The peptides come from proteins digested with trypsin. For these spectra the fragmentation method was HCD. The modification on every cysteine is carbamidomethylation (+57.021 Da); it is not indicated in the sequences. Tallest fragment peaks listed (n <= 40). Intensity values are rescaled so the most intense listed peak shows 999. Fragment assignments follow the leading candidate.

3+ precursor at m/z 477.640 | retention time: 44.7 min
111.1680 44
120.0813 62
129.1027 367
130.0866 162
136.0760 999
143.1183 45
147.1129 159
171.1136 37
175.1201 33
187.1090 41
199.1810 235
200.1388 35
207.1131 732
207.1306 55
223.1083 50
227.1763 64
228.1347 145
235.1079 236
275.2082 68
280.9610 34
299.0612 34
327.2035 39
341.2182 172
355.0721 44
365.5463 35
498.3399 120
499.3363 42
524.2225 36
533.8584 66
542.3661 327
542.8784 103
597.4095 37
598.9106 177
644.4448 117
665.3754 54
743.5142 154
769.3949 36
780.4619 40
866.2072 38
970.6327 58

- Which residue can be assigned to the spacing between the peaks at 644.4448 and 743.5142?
  The gap is 99.0694, which matches valine (V), residue mass 99.0684.

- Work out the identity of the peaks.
  147.11 y1 +K | 275.21 y2 +K | 644.44 y5 +KQI | 743.51 y6 +V | 970.63 y8 +NL | 542.37 y9++ +L | 598.91 y10++ +I | 235.11 b2 +AY | 129.10 y1-H2O | 130.09 y1-NH3 | 498.34 y4-H2O | 533.86 y9-NH3++ | 207.11 a2 | 199.18 internal-IL-CO | 200.14 internal-LN-CO | 227.18 internal-IL | 228.13 internal-LN | 327.20 internal-NLV | 341.22 internal-ILN | 136.08 imm Y

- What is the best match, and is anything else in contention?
  1. AYILNLVKQIKK (confidence 0.99)

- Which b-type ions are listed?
  b2.